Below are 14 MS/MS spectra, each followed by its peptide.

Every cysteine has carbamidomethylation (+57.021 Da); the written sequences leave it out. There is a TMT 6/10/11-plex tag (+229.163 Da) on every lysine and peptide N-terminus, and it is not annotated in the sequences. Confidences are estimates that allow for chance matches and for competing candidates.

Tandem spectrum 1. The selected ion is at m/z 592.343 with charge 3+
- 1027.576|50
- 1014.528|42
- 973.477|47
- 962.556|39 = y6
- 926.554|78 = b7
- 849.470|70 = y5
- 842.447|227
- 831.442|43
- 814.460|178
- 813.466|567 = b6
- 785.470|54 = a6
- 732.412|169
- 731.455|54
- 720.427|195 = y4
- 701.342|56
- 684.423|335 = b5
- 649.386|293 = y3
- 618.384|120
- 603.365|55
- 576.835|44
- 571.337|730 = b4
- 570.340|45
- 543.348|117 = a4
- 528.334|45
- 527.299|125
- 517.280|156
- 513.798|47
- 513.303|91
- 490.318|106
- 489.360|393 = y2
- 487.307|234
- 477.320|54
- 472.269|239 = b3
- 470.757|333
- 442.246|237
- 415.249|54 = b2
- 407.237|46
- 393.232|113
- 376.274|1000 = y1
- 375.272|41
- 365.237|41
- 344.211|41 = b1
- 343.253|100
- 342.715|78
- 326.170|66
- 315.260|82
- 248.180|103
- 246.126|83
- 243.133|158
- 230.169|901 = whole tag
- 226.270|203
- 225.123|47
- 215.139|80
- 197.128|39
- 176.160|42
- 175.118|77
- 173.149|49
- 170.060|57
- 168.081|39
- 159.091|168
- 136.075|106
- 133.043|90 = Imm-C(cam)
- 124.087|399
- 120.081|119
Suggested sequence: NAGVIELEACIK (secure)
Modifications: only the fixed ones
Formula: C72[13C]8H137N17[15N]2O23S
Calculated mass: 1774.0065 Da

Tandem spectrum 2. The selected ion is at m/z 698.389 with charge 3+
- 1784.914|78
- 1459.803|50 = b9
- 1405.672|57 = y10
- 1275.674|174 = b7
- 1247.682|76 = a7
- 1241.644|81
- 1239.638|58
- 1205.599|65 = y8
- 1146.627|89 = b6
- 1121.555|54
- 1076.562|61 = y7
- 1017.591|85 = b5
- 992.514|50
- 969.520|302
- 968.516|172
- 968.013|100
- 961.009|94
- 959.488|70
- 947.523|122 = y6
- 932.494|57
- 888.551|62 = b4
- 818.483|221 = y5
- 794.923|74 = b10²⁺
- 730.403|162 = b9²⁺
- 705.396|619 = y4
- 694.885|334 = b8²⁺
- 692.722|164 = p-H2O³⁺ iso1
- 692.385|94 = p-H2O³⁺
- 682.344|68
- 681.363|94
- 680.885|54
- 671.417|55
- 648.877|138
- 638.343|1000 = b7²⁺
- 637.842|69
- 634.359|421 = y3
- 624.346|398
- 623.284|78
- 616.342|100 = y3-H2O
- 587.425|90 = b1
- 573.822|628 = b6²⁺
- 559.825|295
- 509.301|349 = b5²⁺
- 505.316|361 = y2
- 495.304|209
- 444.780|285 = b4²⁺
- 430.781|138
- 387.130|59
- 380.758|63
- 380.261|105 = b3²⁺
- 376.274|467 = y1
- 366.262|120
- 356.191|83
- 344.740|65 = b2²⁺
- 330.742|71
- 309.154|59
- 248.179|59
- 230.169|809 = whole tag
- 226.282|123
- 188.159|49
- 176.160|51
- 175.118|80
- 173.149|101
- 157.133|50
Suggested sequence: KTAEEEELAEEK (secure)
Modifications: only the fixed ones
Formula: C82[13C]12H156N17[15N]3O32
Calculated mass: 2092.1508 Da

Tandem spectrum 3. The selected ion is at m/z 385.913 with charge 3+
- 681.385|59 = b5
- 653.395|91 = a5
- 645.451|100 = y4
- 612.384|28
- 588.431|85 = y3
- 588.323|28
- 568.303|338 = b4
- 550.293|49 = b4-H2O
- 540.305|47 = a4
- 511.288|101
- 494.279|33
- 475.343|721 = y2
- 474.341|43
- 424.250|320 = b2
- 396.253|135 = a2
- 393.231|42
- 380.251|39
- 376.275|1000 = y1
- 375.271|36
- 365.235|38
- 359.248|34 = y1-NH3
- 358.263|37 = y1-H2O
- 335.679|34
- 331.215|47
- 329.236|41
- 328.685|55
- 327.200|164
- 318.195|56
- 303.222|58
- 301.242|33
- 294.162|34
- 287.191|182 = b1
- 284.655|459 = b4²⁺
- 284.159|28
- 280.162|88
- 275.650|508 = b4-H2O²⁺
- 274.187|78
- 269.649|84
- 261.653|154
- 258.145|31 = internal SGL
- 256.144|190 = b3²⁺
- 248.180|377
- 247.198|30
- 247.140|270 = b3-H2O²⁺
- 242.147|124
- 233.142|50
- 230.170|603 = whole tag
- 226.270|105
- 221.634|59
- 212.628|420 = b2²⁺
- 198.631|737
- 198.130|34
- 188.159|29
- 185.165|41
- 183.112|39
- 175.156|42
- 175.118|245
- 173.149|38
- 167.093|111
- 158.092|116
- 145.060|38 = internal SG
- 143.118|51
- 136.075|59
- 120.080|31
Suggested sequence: GHSGLVK (secure)
Modifications: only the fixed ones
Formula: C46[13C]8H92N12[15N]2O13
Calculated mass: 1154.7177 Da

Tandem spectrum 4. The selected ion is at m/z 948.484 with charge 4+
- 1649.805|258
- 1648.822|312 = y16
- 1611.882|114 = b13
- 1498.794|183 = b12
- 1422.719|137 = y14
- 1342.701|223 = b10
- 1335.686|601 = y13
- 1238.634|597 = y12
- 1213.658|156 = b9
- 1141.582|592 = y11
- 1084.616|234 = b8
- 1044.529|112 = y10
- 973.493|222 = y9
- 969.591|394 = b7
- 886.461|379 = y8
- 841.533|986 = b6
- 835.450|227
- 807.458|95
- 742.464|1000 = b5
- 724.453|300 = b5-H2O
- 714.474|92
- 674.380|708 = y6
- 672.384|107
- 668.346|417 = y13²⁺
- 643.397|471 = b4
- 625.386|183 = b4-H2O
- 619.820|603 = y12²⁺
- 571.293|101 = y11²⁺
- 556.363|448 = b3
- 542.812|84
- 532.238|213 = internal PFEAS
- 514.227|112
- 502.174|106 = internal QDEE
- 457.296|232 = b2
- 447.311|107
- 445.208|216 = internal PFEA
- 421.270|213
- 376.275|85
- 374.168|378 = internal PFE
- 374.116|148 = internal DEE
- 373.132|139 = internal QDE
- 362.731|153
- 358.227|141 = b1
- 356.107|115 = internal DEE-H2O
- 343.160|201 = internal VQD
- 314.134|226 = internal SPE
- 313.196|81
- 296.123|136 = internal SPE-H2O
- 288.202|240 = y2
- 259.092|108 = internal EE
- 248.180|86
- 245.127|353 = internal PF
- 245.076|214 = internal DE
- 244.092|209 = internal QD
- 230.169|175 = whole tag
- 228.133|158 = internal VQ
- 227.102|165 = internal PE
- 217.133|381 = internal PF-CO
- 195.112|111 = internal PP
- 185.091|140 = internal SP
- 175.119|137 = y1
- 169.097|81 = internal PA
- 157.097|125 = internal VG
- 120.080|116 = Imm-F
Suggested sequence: QVVSVVQDEEVGLPFEASPESPPPASPDGVTEIR (secure)
Modifications: only the fixed ones
Formula: C164[13C]4H265N40[15N]O58
Calculated mass: 3789.9152 Da

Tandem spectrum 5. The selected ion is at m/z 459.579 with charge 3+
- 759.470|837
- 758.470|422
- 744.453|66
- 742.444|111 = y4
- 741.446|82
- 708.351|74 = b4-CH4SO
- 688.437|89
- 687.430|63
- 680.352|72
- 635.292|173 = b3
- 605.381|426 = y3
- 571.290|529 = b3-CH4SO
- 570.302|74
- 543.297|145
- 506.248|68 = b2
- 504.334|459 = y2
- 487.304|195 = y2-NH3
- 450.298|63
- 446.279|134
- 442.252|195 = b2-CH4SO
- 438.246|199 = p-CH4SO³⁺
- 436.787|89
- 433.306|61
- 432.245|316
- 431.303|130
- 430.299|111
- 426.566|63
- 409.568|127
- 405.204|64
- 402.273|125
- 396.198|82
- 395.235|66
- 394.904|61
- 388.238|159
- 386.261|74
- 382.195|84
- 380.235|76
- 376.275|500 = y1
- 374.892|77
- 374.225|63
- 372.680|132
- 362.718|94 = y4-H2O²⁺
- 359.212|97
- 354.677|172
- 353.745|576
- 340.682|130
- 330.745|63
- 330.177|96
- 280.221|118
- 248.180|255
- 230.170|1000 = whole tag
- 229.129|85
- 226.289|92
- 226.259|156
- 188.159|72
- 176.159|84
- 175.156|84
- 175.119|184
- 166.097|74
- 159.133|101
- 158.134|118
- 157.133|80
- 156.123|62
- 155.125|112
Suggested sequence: M(+15.99)EEHTQK (secure)
Modifications: oxidation on M1
Formula: C52[13C]8H99N13[15N]2O19S
Calculated mass: 1375.7171 Da

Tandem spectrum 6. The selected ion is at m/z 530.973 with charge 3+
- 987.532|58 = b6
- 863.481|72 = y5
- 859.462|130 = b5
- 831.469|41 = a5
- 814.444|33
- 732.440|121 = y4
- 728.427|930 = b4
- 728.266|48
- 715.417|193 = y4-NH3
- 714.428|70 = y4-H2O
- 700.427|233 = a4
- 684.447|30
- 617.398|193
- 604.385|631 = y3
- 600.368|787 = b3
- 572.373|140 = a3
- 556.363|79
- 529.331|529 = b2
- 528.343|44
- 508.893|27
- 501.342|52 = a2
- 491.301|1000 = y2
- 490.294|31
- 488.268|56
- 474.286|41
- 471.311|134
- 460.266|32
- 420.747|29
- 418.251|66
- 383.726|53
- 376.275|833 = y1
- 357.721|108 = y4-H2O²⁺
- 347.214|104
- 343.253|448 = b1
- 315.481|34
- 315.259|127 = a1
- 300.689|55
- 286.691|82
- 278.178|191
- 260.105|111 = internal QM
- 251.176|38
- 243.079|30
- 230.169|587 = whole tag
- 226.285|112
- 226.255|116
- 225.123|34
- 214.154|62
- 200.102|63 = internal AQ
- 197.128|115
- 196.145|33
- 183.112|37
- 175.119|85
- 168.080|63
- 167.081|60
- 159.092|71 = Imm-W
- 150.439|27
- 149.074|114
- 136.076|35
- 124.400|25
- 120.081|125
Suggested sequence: LWAQMQIDK (secure)
Modifications: only the fixed ones
Formula: C67[13C]8H121N15[15N]2O18S
Calculated mass: 1589.9005 Da

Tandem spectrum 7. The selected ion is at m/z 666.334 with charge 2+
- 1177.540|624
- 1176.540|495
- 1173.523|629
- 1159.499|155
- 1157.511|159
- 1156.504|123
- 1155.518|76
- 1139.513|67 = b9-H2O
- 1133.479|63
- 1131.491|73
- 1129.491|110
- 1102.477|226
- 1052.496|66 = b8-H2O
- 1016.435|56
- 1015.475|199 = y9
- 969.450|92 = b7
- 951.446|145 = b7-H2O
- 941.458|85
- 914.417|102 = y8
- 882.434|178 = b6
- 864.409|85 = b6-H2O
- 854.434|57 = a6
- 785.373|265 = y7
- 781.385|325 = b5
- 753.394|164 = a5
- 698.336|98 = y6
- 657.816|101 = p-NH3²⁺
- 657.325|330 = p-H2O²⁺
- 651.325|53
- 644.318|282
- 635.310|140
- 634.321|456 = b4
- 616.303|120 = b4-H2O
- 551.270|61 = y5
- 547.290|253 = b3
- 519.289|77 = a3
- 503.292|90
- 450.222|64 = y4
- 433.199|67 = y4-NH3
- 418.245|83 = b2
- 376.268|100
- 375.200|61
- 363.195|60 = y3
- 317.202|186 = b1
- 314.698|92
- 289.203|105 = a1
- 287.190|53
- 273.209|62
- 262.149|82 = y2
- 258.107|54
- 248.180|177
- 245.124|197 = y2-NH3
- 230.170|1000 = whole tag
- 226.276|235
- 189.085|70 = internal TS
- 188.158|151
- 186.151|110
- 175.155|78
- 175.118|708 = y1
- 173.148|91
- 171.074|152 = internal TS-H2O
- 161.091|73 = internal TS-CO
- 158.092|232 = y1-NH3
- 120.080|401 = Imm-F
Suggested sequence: STESFTSTSR (secure)
Modifications: only the fixed ones
Formula: C52[13C]4H91N14[15N]O22
Calculated mass: 1330.6568 Da

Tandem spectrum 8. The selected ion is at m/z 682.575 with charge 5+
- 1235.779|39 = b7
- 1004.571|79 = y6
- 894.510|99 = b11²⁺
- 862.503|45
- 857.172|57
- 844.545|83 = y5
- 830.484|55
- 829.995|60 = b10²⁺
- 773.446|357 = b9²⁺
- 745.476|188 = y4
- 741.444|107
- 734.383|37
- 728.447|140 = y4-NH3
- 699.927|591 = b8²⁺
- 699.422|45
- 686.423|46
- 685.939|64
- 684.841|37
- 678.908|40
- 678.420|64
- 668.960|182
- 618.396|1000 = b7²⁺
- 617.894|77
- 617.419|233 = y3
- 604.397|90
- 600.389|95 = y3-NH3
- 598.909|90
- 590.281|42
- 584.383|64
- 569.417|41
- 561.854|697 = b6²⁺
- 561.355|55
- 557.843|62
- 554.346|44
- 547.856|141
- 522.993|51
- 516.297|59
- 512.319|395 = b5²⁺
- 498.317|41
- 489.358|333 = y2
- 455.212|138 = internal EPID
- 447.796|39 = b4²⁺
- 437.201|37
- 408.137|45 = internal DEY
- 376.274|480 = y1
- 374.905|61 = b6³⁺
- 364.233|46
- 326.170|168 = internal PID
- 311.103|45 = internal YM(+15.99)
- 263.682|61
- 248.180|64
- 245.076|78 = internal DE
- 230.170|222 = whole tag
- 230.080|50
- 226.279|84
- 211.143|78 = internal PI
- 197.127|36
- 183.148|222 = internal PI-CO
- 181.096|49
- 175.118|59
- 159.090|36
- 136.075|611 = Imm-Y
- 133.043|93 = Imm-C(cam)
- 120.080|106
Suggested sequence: KHGLEVIYM(+15.99)IEPIDEYCVQQLK (secure)
Modifications: oxidation on M9
Formula: C146[13C]12H253N32[15N]3O43S2
Calculated mass: 3407.8442 Da

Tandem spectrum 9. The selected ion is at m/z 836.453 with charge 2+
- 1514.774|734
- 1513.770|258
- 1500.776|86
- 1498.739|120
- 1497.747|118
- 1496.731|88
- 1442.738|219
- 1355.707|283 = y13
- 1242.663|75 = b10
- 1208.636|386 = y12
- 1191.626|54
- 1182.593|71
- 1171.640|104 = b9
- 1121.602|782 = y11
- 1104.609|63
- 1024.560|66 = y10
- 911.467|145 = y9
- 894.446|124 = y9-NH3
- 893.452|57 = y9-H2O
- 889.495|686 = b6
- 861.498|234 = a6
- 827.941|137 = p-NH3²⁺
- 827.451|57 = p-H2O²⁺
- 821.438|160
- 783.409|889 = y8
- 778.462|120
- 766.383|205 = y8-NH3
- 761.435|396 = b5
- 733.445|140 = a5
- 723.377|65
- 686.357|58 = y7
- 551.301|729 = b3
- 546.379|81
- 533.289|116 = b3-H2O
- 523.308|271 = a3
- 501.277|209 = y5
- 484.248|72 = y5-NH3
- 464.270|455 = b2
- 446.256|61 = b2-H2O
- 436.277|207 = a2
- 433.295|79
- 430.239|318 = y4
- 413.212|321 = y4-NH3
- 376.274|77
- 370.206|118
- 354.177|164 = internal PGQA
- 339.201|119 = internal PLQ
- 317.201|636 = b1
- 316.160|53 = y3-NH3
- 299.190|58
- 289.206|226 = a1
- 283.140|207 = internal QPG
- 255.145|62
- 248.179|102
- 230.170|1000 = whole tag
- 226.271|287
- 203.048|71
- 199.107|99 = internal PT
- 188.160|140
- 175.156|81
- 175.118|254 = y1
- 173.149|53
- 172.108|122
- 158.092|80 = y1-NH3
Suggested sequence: SFSPLQPGQAPTGR (secure)
Modifications: only the fixed ones
Formula: C71[13C]4H119N20[15N]O22
Calculated mass: 1670.8943 Da

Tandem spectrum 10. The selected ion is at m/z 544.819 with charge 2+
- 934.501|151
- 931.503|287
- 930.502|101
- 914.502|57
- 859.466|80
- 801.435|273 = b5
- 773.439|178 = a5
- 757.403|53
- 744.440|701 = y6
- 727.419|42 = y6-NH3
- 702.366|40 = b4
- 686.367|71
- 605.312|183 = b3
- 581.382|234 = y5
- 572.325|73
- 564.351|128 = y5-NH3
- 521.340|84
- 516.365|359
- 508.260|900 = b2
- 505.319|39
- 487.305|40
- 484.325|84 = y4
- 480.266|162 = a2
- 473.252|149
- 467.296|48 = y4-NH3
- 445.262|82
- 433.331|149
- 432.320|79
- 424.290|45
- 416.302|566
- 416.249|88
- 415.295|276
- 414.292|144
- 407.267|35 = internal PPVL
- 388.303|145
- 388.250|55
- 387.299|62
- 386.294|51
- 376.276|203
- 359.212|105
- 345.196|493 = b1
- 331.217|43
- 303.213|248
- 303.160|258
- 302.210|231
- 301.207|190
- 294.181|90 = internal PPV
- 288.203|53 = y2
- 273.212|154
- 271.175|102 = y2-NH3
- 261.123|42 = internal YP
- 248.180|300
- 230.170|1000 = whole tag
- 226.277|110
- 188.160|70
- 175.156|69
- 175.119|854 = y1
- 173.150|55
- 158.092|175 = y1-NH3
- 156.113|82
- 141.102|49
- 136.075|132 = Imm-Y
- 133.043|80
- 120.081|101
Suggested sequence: DYPPVLR (secure)
Modifications: only the fixed ones
Formula: C48[13C]4H82N11[15N]O13
Calculated mass: 1087.6229 Da

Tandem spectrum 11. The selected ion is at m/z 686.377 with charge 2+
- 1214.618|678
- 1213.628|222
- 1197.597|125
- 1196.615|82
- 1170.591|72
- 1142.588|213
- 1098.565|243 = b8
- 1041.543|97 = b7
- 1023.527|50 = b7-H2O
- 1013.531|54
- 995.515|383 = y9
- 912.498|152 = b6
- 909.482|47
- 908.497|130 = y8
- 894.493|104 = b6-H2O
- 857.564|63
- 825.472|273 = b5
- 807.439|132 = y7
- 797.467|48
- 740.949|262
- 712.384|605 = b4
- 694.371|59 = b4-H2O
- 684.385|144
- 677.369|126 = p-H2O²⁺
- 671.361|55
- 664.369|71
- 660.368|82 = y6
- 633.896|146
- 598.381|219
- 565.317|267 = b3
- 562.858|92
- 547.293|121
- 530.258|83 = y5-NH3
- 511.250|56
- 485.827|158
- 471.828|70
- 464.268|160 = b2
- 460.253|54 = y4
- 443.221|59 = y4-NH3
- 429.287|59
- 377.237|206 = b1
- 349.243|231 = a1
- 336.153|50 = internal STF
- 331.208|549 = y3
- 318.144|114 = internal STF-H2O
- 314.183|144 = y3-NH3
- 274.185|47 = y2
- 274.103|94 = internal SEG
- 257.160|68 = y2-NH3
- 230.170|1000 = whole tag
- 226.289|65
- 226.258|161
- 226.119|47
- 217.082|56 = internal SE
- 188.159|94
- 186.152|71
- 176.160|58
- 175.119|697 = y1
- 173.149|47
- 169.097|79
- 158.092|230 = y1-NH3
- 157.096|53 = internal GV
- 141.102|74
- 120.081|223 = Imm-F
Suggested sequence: FSTFISEGVR (secure)
Modifications: only the fixed ones
Formula: C60[13C]4H99N14[15N]O18
Calculated mass: 1370.7397 Da

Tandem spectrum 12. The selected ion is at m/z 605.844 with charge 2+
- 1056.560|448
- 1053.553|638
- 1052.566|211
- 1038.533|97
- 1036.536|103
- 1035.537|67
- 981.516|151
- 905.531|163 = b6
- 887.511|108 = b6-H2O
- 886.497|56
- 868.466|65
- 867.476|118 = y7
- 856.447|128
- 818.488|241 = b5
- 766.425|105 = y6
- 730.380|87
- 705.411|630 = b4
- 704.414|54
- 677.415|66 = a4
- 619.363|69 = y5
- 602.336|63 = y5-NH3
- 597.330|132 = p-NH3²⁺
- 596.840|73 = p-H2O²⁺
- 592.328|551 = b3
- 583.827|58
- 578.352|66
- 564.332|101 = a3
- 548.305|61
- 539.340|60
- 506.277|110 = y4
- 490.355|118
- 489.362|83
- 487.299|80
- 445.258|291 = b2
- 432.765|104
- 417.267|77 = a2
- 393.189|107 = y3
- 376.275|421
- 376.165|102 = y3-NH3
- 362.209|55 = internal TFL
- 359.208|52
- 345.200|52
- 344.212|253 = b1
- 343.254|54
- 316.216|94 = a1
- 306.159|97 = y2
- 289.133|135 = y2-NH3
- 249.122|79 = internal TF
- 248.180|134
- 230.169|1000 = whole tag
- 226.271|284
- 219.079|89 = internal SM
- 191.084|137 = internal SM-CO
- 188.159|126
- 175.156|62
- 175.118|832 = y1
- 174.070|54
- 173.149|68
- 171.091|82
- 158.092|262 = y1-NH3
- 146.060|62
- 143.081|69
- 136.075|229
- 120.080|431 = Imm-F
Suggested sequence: NTFLLSMR (secure)
Modifications: only the fixed ones
Formula: C51[13C]4H92N13[15N]O14S
Calculated mass: 1209.6743 Da

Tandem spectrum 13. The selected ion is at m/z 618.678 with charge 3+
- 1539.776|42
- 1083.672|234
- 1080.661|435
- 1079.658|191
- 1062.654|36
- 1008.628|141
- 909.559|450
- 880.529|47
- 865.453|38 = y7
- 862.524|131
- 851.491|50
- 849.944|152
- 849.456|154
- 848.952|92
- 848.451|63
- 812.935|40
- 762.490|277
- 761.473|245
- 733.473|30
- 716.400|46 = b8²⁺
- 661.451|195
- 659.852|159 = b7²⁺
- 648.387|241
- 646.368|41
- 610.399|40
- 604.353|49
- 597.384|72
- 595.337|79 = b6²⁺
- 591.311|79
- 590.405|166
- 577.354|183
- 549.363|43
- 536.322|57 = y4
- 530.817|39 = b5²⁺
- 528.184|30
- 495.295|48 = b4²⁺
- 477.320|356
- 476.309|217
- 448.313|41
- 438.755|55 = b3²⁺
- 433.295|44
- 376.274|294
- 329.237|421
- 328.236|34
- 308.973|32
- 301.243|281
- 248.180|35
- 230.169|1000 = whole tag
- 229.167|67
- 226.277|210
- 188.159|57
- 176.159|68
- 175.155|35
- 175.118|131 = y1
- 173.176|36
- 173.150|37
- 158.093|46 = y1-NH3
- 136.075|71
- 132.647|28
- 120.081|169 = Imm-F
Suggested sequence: CKEIAEELFTR (probable)
Modifications: only the fixed ones
Formula: C76[13C]8H138N18[15N]2O24S
Calculated mass: 1853.0123 Da

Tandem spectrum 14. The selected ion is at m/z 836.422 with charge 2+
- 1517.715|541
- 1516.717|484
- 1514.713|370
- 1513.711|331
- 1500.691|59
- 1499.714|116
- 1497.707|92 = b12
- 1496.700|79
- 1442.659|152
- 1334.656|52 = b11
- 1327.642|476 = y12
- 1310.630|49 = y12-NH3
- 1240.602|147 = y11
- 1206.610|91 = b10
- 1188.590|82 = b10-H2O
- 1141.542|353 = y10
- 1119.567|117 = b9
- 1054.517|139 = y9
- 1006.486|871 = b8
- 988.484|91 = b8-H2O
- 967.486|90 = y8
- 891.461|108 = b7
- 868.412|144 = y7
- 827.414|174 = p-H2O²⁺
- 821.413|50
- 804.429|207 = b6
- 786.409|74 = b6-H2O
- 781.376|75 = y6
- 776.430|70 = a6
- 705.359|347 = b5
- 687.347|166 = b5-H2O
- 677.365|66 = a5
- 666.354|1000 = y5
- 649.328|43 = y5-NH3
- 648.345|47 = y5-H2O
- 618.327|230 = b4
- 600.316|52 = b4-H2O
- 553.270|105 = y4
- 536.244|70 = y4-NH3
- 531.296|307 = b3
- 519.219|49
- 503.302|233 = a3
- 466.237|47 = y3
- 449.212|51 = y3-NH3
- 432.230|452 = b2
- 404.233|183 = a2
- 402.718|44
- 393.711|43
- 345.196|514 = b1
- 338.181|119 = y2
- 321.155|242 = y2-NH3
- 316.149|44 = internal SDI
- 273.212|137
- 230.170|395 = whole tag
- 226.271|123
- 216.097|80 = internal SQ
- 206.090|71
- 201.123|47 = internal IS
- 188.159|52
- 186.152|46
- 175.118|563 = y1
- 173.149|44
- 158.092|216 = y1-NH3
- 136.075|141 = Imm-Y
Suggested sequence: DSVSSVSDISQYR (secure)
Modifications: only the fixed ones
Formula: C67[13C]4H115N18[15N]O27
Calculated mass: 1670.8314 Da

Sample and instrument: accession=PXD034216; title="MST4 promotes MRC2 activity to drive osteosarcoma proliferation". The sample was obtained from Homo sapiens. Sample conditions: strain: SaOS-2; material: osteosarcoma cells; tmt mix: MST4 overexpression and empty vector control, three replicates each. Proteins were digested with trypsin. The instrument was Orbitrap Fusion, and the fragmentation method was HCD.